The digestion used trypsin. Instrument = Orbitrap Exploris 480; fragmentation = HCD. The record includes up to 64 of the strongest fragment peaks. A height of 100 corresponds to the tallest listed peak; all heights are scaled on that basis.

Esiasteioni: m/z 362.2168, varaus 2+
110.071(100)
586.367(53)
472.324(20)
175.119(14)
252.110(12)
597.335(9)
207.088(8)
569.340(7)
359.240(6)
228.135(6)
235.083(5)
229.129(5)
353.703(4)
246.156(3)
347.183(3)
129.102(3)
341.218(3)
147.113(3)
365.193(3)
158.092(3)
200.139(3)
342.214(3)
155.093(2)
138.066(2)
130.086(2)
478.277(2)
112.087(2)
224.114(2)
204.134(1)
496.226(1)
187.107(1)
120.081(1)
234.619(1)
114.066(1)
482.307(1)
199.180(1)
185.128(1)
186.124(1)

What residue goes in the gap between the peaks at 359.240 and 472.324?
Gap of 113.084 observed, consistent with residue mass 113.084 for leucine or isoleucine (L/I).

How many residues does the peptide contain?
Number of residues: 7.

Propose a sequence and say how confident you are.
HGGILAR [0.98]

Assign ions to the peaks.
110.071 (immonium H); 112.087 (immonium R-NH3); 158.092 (y1-NH3); 175.119 (y1); 185.128 (internal LA); 224.114 (a3); 228.135 (internal GGI); 229.129 (y2-NH3); 246.156 (y2); 252.110 (b3); 341.218 (internal GGIL); 342.214 (y3-NH3); 347.183 (b4-H2O); 353.703 (p-NH3^2); 359.240 (y3); 365.193 (b4); 472.324 (y4); 478.277 (b5); 569.340 (y6-NH3); 586.367 (y6)

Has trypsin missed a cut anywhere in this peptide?
Zero.

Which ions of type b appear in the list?
b3, b4 and b5.